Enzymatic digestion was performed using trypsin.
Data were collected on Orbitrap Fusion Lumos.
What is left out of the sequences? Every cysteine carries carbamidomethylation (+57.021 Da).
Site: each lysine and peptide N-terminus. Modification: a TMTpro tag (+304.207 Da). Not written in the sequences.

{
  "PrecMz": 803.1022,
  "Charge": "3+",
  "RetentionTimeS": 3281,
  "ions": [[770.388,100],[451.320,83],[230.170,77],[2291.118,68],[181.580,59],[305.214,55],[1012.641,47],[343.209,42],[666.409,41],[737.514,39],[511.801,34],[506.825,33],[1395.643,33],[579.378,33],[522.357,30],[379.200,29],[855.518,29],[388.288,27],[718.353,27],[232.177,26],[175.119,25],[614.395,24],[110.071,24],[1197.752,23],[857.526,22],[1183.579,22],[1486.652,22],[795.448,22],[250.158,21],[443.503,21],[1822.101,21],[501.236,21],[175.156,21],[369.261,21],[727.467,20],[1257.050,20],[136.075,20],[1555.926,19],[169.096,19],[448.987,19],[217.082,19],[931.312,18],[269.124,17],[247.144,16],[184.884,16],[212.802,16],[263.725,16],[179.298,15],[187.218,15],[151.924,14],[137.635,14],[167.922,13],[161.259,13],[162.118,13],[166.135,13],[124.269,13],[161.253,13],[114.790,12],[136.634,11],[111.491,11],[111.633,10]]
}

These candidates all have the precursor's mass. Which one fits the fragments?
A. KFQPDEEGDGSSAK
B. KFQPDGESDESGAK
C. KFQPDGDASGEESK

Option B.

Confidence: confident
Fragment matches: 451.32: y1, 305.21: intact tag, 1012.64: b3, 666.41: y4, 737.51: b1, 506.83: b3^2+, 1395.64: y11, 579.38: y3, 522.36: y2, 1183.58: y9, 795.45: y5, 369.26: b1^2+